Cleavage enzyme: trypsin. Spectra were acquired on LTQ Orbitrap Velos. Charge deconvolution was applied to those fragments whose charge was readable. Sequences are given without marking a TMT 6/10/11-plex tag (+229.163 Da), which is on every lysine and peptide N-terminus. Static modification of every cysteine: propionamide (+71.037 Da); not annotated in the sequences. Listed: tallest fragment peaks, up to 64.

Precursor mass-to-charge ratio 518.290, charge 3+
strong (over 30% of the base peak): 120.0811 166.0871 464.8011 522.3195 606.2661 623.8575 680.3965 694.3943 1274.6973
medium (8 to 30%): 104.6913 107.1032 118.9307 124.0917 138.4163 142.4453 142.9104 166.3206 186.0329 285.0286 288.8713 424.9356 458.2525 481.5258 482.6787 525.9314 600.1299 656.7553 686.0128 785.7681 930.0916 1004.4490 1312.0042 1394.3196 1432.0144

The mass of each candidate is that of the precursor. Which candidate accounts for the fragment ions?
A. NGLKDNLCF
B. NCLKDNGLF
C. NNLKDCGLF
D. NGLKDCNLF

The answer is C.

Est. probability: 0.99
Annotation: immonium F (120.0811); y1 (166.0871); b2 (458.2525); b4^2 (464.8011); b5^2 (522.3195); b8^2 (694.3943); b7 (1274.6973)